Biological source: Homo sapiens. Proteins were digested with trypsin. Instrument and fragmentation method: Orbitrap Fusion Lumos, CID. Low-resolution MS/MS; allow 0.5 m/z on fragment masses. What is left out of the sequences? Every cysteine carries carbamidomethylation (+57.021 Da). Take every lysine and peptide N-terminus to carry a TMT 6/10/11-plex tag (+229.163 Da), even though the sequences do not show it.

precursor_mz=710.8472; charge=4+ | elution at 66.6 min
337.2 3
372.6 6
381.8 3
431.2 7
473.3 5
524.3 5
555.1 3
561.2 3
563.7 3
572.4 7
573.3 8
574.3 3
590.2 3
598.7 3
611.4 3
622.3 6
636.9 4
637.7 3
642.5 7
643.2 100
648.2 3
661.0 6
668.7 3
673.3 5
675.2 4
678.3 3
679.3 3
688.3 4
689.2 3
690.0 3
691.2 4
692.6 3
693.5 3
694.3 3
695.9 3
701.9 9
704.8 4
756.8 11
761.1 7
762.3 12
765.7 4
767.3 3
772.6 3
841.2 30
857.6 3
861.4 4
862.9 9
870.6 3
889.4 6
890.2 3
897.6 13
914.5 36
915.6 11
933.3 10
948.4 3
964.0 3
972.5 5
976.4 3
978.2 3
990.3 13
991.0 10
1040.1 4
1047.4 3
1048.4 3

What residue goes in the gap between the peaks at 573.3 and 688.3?
Gap 115.0: aspartate (D), residue mass 115.0.

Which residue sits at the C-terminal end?
Arginine (R)

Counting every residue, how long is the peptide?
It contains 24 residues.

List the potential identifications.
DSSATAVDAICTHRPDPEDLGLDR
Conf.: 99%

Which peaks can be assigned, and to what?
mz,ion
643.2,b16 3+
914.5,y8
841.2,y14 2+
897.6,y15 2+ or b15-H2O 2+
990.3,y17 2+
762.3,b6
915.6,y8 isotope
756.8,b19 3+
933.3,y16 2+
573.3,y5
691.2,b5
861.4,b7
688.3,y6
1047.4,b9
976.4,b8
590.2,b4
574.3,y5 isotope

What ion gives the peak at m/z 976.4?
m/z 976.4 corresponds to b8, i.e. the first 8 residues (DSSATAVD), charge 1+.